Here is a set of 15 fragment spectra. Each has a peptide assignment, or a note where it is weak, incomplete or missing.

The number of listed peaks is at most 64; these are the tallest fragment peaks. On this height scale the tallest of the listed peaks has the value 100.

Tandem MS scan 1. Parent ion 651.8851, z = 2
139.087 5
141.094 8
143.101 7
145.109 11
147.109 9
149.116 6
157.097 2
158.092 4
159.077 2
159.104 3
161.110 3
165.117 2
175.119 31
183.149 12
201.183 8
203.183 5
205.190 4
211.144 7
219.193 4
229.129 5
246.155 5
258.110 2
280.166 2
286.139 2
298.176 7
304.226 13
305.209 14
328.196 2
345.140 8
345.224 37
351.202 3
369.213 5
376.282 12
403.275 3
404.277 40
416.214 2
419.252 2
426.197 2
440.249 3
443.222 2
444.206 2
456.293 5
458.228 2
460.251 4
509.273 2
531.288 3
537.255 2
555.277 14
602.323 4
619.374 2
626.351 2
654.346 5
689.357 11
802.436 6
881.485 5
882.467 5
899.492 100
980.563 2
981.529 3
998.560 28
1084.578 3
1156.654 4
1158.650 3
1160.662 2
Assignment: [iTRAQ8plex]-VPISAADVAR (very strong, 99%)
Modifications: an iTRAQ 8-plex tag on the N-terminus
Theoretical neutral mass: 1301.7610 Da
Bond coverage: 9 of 9
Fragment ions:
y1-NH3	158.092
int. SA	159.077
y1	175.119
int. PI-CO	183.149
int. PI	211.144
y2-NH3	229.129
y2	246.155
int. AAD	258.110
int. PIS-H2O	280.166
int. ADV	286.139
int. PIS	298.176
y3-NH3	328.196
int. SAAD	345.140
y3	345.224
int. PISA	369.213
a1	376.282
b1	404.277
int. PISAA	440.249
y4-NH3	443.222
y4	460.251
y5	531.288
int. PISAAD	555.277
y6	602.323
y7	689.357
y8	802.436
y9-H2O	881.485
y9-NH3	882.467
y9	899.492

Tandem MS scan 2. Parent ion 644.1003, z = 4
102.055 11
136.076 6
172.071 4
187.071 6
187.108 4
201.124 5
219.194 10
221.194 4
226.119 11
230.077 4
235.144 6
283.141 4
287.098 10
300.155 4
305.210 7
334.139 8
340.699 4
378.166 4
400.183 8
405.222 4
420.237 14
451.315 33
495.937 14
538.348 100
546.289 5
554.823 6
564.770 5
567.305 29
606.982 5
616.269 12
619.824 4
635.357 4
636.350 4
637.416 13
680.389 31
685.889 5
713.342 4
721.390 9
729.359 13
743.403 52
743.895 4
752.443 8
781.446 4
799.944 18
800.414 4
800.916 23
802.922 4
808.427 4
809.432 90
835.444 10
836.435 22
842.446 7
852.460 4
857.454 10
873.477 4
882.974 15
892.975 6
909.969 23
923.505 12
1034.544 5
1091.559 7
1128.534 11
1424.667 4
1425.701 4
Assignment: [iTRAQ8plex]-DFLEPQGFGELLGNDVSK[iTRAQ8plex] (very strong, 99%)
Modifications: an iTRAQ 8-plex tag on the N-terminus and an iTRAQ 8-plex tag on K18
Theoretical neutral mass: 2572.3634 Da
Bond coverage: 11 of 17
Fragment ions:
imm. E	102.055
int. GN	172.071
int. GE	187.071
int. VS	187.108
int. PQ	226.119
int. ND	230.077
int. PQG	283.141
int. GND	287.098
int. GEL	300.155
intact tag	305.210
int. FGE	334.139
int. LGND	400.183
b1	420.237
y1	451.315
y2	538.348
b2	567.305
int. PQGFGE	616.269
y3	637.416
b3	680.389
y4	752.443
b4	809.432
y14²⁺	882.974
y6	923.505
b6	1034.544
b7	1091.559

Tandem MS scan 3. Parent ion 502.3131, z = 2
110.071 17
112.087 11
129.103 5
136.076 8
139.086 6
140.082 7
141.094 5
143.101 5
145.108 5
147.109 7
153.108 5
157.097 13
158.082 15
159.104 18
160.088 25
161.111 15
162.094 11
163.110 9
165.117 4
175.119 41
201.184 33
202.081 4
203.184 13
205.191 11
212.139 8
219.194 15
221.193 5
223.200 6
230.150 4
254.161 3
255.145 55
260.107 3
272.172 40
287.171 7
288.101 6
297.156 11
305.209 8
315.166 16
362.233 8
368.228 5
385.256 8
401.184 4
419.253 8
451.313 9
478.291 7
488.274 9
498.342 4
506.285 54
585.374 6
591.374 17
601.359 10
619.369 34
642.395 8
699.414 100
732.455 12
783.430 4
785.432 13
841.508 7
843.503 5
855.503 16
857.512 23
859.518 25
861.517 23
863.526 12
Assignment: [iTRAQ8plex]-GGSIIPR (very strong, 99%)
Modifications: an iTRAQ 8-plex tag on the N-terminus
Theoretical neutral mass: 1002.6129 Da
Bond coverage: 6 of 6
Fragment ions:
imm. R-NH3	112.087
y1	175.119
y2-H2O	254.161
y2-NH3	255.145
y2	272.172
b1	362.233
y3-NH3	368.228
y3	385.256
b2	419.253
a3	478.291
b3-H2O	488.274
y4	498.342
b3	506.285
y5	585.374
a4	591.374
b4-H2O	601.359
b4	619.369
y6	642.395
b5	732.455

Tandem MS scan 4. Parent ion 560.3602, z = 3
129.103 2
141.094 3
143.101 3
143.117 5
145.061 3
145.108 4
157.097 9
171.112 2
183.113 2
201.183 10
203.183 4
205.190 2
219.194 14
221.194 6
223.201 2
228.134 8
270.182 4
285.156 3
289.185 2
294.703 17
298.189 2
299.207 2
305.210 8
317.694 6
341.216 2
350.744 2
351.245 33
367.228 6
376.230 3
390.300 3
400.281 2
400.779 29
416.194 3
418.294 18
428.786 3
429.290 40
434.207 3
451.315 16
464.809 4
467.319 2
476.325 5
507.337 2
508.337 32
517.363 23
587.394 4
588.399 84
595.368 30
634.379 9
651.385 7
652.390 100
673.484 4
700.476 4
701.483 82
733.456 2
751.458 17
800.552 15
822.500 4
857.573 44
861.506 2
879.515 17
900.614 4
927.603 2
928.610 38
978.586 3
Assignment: [iTRAQ8plex]-LVAIVGAVGSGK[iTRAQ8plex] (very strong, 99%)
Modifications: an iTRAQ 8-plex tag on the N-terminus and an iTRAQ 8-plex tag on K12
Theoretical neutral mass: 1678.0603 Da
Bond coverage: 11 of 11
Fragment ions:
int. VG-CO	129.103
int. VA-CO	143.117
int. GS	145.061
int. VG	157.097
int. VA	171.112
int. VGA	228.134
int. IVG	270.182
int. GAVG	285.156
y3-H2O²⁺	289.185
y3²⁺	298.189
intact tag	305.210
y4-H2O²⁺	317.694
int. AIVG	341.216
y5-H2O²⁺	367.228
y5²⁺	376.230
a1	390.300
b1	418.294
y1	451.315
y2	508.337
b2	517.363
b3	588.399
y3	595.368
y4-H2O	634.379
y4	652.390
a4	673.484
b4	701.483
y5	751.458
b5	800.552
y6	822.500
b6	857.573
y7-H2O	861.506
y7	879.515
a7	900.614
b7	928.610
y8	978.586

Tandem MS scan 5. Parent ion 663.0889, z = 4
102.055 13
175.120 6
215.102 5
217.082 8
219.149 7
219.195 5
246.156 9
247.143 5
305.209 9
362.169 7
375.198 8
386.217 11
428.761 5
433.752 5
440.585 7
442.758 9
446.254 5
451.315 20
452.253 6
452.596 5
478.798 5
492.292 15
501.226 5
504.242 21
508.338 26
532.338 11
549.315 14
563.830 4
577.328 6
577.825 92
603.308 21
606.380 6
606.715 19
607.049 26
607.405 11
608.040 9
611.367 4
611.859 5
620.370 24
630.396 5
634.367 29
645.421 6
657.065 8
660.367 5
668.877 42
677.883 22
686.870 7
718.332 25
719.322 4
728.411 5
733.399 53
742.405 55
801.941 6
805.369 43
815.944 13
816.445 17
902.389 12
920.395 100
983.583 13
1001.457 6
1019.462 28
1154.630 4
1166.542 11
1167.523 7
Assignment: [iTRAQ8plex]-LEHSLVNGISEFVDSDVEEAR (very strong, 99%)
Modifications: an iTRAQ 8-plex tag on the N-terminus
Theoretical neutral mass: 2648.3236 Da
Bond coverage: 17 of 20
Fragment ions:
imm. E	102.055
y1	175.120
int. VD	215.102
int. SE	217.082
int. FV-CO	219.149
y2	246.156
int. FV	247.143
int. FVD	362.169
y3	375.198
b4²⁺	386.217
b5-H2O²⁺	433.752
b5²⁺	442.758
b6²⁺	492.292
y9-H2O²⁺	501.226
y4	504.242
b7²⁺	549.315
b8²⁺	577.825
y5	603.308
b9²⁺	634.367
b10-H2O²⁺	668.877
b10²⁺	677.883
y6	718.332
b11-H2O²⁺	733.399
b11²⁺	742.405
y7	805.369
b12²⁺	815.944
b12²⁺ isotope	816.445
y8-H2O	902.389
y8	920.395
b6	983.583
y9-H2O	1001.457
y9	1019.462
b8	1154.630
y10	1166.542

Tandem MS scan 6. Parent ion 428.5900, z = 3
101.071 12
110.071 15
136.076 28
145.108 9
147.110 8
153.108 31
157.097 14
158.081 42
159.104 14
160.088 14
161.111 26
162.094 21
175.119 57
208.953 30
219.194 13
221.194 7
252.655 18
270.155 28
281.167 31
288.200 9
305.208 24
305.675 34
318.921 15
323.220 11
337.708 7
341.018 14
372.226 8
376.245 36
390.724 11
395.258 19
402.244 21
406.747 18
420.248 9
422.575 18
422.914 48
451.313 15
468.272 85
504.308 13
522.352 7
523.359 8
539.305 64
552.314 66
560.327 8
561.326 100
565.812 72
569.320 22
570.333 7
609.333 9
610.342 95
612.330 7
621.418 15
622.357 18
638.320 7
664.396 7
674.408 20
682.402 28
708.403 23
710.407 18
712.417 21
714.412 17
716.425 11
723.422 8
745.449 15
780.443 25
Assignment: [iTRAQ8plex]-AQGIAHNIR (very strong, 99%)
Modifications: an iTRAQ 8-plex tag on the N-terminus
Theoretical neutral mass: 1282.7413 Da
Bond coverage: 8 of 8
Fragment ions:
imm. Q	101.071
imm. H	110.071
y1	175.119
y4²⁺	270.155
y2	288.200
y5²⁺	305.675
b1	376.245
y7²⁺	390.724
y3	402.244
precursor-NH3³⁺	422.914
b2	504.308
y4	539.305
b3	561.326
y5	610.342
b4	674.408
y6	723.422
b5	745.449
y7	780.443

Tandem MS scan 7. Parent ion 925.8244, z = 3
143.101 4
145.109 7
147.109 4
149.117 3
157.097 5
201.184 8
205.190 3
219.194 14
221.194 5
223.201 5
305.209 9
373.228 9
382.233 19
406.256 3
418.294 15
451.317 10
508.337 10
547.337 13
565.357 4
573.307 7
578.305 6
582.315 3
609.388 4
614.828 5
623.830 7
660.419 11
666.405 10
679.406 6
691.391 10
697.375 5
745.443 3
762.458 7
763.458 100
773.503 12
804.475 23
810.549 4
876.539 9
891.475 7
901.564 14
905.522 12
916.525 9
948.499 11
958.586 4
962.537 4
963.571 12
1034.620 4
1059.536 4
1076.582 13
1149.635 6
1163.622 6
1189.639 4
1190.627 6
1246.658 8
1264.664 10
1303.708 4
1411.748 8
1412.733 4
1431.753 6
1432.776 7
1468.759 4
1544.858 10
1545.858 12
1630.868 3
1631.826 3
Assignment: [iTRAQ8plex]-TGDLLTGNSTFGSADASLPGTGK[iTRAQ8plex] (very strong, 99%)
Modifications: an iTRAQ 8-plex tag on the N-terminus and an iTRAQ 8-plex tag on K23
Theoretical neutral mass: 2774.4548 Da
Bond coverage: 20 of 22
Fragment ions:
intact tag	305.209
y5-H2O²⁺	373.228
y5²⁺	382.233
b1	406.256
y1	451.317
y2	508.337
b3	578.305
y3	609.388
y4	666.405
b4	691.391
y5-H2O	745.443
y5	763.458
b5	804.475
y6	876.539
b6	905.522
b7	962.537
y7	963.571
y8	1034.620
b8	1076.582
y9	1149.635
b9	1163.622
b10-H2O	1246.658
b10	1264.664
b11	1411.748
b12	1468.759

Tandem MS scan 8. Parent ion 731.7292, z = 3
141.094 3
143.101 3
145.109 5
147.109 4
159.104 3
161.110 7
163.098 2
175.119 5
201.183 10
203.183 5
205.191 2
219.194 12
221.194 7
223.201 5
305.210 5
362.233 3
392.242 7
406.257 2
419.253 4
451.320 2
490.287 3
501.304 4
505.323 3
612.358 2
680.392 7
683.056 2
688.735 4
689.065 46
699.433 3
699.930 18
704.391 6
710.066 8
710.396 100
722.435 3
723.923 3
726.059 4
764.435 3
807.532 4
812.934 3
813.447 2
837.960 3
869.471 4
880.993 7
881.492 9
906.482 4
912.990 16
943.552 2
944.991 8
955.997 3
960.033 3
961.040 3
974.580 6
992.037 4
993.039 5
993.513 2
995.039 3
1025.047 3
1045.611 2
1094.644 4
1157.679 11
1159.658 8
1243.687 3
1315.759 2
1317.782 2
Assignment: [iTRAQ8plex]-SLGTNEM[Oxidation]M[Oxidation]SVLSK[iTRAQ8plex]R (strong, 90%)
Modifications: an iTRAQ 8-plex tag on the N-terminus, oxidation on M7, oxidation on M8 and an iTRAQ 8-plex tag on K13
Theoretical neutral mass: 2192.1754 Da
Bond coverage: 5 of 13
Fragment ions:
y1	175.119
intact tag	305.210
b1	392.242
b2	505.323
precursor-CH4SO³⁺	710.396
precursor-NH3³⁺	726.059
y4	807.532
b6	906.482

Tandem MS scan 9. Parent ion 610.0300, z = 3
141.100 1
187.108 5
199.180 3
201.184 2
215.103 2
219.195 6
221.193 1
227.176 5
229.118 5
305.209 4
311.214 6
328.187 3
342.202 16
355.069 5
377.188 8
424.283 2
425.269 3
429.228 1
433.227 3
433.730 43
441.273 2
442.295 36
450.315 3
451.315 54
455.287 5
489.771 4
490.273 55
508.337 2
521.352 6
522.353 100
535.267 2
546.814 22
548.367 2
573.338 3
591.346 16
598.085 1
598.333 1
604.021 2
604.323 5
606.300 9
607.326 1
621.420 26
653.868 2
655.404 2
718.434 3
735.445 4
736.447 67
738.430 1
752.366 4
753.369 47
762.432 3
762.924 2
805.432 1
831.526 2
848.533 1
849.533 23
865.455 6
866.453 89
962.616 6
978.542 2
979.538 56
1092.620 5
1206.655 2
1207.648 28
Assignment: [iTRAQ8plex]-DDAFLLLDVAK[iTRAQ8plex] (very strong, 99%)
Modifications: an iTRAQ 8-plex tag on the N-terminus and an iTRAQ 8-plex tag on K11
Theoretical neutral mass: 1827.0603 Da
Bond coverage: 9 of 10
Fragment ions:
int. DV-CO	187.108
int. LL-CO	199.180
int. DV	215.103
int. LL	227.176
int. LD	229.118
intact tag	305.209
y3²⁺	311.214
int. LDV	328.187
int. LLD	342.202
y5²⁺	425.269
y1	451.315
int. LLLD	455.287
y2	522.353
b2	535.267
precursor-H2O³⁺	604.021
b3	606.300
y3	621.420
y4-H2O	718.434
y4	736.447
b4	753.369
y5-H2O	831.526
y5	849.533
b5	866.453
y6	962.616
b6	979.538
b7	1092.620
b8	1207.648

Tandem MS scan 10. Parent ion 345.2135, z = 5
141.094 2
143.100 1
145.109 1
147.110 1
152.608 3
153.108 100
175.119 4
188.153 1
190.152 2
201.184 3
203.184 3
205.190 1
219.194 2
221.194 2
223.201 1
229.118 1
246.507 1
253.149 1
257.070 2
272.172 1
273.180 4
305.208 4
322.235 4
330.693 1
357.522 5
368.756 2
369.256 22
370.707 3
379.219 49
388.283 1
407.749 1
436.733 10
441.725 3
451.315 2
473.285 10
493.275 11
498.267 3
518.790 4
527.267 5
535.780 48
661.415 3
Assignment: [iTRAQ8plex]-K[iTRAQ8plex]IDPDRLTR (very strong, 99%)
Modifications: an iTRAQ 8-plex tag on the N-terminus and an iTRAQ 8-plex tag on K1
Theoretical neutral mass: 1721.0409 Da
Bond coverage: 6 of 8
Fragment ions:
y1	175.119
y6³⁺	253.149
y4²⁺	273.180
y5²⁺	330.693
b1²⁺	369.256
y6-NH3²⁺	370.707
y6²⁺	379.219
y7²⁺	436.733
y8²⁺	493.275

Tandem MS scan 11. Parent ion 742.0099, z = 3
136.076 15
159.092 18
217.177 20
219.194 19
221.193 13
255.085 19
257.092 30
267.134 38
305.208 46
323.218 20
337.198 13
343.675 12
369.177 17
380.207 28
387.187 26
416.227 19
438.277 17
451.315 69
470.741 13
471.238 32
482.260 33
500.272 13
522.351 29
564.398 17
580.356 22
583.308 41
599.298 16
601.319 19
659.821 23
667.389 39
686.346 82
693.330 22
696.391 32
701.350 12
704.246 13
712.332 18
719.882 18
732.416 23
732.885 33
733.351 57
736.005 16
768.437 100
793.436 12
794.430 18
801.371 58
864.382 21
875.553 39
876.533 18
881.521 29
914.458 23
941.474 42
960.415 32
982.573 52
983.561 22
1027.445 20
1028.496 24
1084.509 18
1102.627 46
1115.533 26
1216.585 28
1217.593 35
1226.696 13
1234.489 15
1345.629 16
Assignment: [iTRAQ8plex]-GSESTGFNLYDGFEPSGR (weak, 60%)
Fragment ions:
imm. Y	136.076
y4	416.227
precursor-H2O³⁺	736.005
y8	864.382
y9	1027.445
b8	1084.509

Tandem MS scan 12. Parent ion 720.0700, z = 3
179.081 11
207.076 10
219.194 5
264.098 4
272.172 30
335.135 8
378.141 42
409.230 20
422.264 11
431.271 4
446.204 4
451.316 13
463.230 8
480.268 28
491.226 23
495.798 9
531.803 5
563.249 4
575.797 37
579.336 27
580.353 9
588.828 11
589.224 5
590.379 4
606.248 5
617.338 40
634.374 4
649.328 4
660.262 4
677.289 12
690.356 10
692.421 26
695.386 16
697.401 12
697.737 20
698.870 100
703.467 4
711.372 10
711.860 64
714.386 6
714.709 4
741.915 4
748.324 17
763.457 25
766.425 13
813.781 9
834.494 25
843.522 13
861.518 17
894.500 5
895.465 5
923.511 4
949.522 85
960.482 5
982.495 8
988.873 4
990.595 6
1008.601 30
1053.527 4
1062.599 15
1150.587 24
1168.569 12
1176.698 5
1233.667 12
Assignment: [iTRAQ8plex]-TIALGTFPASEADEK[iTRAQ8plex] (very strong, 99%)
Modifications: an iTRAQ 8-plex tag on the N-terminus and an iTRAQ 8-plex tag on K15
Theoretical neutral mass: 2157.1779 Da
Bond coverage: 11 of 14
Fragment ions:
y1	451.316
y8²⁺	575.797
y2	580.353
b3	590.379
y9²⁺	649.328
y3	695.386
b4	703.467
precursor-NH3³⁺	714.386
y4	766.425
b6-H2O	843.522
y5	895.465
y6	982.495
b7-H2O	990.595
b7	1008.601
y7	1053.527
y8	1150.587
b9	1176.698

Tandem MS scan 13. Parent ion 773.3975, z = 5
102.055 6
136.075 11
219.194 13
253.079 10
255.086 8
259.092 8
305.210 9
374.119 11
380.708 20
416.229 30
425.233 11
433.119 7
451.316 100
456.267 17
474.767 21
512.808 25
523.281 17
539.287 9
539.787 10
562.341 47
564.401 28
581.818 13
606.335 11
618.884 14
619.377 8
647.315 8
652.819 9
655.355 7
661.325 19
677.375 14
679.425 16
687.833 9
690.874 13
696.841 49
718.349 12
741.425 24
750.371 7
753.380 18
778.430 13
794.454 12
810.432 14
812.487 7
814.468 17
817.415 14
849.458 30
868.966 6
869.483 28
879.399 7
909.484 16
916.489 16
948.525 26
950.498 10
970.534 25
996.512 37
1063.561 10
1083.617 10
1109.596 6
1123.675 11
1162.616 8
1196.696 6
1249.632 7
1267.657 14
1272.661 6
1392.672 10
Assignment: [iTRAQ8plex]-TAEATAVEEDAILVGNAVM[Oxidation]QYVGTLSDDDLK[iTRAQ8plex] (strong, 90%)
Modifications: an iTRAQ 8-plex tag on the N-terminus, oxidation on M19 and an iTRAQ 8-plex tag on K31
Theoretical neutral mass: 3861.9655 Da
Bond coverage: 14 of 30
Fragment ions:
imm. E	102.055
imm. Y	136.075
intact tag	305.210
int. EED	374.119
int. SDDD	433.119
y1	451.316
y2	564.401
b3	606.335
b4	677.375
y3	679.425
b5	778.430
y4	794.454
b6	849.458
y5	909.484
b7	948.525
y6	996.512
y7	1109.596
y9	1267.657
b11	1392.672

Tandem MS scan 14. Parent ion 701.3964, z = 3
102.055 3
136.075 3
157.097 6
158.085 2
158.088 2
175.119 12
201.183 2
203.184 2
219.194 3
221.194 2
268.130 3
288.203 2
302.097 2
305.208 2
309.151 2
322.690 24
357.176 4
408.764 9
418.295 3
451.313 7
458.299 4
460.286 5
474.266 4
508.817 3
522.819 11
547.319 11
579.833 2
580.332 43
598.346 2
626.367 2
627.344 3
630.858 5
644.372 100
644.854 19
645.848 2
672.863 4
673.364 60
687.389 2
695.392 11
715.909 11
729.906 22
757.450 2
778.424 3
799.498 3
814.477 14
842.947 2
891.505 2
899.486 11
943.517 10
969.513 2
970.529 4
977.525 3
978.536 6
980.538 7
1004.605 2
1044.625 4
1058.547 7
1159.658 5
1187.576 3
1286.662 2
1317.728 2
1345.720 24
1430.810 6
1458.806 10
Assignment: [iTRAQ8plex]-IRLEVEDEGIPSTALR (very strong, 99%)
Modifications: an iTRAQ 8-plex tag on the N-terminus
Theoretical neutral mass: 2101.1686 Da
Bond coverage: 12 of 15
Fragment ions:
imm. E	102.055
y1	175.119
y2	288.203
int. DEG	302.097
y6²⁺	322.690
int. PSTA	357.176
b4²⁺	408.764
b1	418.295
b5²⁺	458.299
y4	460.286
b6²⁺	522.819
y5	547.319
b7²⁺	580.332
y6-H2O	626.367
y6-NH3	627.344
y6	644.372
b8²⁺	644.854
b9²⁺	673.364
precursor-H2O³⁺	695.392
b10²⁺	729.906
y7	757.450
b11²⁺	778.424
b4-NH3	799.498
y8	814.477
y15²⁺	842.947
b14-NH3²⁺	899.486
y9	943.517
b6	1044.625
y10	1058.547
b7	1159.658
y11	1187.576
y12	1286.662
a9	1317.728
b9	1345.720
a10	1430.810
b10	1458.806

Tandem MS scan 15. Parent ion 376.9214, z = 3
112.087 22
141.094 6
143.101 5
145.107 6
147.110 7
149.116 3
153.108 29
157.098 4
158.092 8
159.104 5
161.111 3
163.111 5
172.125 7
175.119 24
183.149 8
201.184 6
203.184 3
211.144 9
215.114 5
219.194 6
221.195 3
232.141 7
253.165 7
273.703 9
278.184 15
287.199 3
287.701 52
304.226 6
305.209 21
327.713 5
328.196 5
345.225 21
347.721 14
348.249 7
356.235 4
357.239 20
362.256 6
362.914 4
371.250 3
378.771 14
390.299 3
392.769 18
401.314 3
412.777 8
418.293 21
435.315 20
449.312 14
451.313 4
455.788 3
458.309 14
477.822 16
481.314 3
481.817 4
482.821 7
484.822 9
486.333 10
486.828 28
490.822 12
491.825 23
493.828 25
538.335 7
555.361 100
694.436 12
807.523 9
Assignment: [iTRAQ8plex]-IRPLLGR (very strong, 99%)
Modifications: an iTRAQ 8-plex tag on the N-terminus
Theoretical neutral mass: 1127.7446 Da
Bond coverage: 6 of 6
Fragment ions:
imm. R-NH3	112.087
y1-NH3	158.092
y1	175.119
int. PL-CO	183.149
int. PL	211.144
y2-NH3	215.114
y2	232.141
y5²⁺	278.184
b2²⁺	287.701
b3-NH3²⁺	327.713
y3-NH3	328.196
y3	345.225
y6-NH3²⁺	347.721
y6²⁺	356.235
precursor-NH3³⁺	371.250
a1	390.299
b4²⁺	392.769
b1	418.293
b5²⁺	449.312
y4	458.309
b6²⁺	477.822
y5-NH3	538.335
y5	555.361
y6-NH3	694.436

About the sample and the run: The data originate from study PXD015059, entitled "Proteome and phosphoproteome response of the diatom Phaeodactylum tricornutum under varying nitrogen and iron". Species: Phaeodactylum tricornutum. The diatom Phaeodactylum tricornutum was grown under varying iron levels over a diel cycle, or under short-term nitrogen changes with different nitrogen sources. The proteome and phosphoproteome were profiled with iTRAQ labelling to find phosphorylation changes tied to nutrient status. Digestion enzyme: trypsin. Instrument for these spectra: LTQ Orbitrap Velos.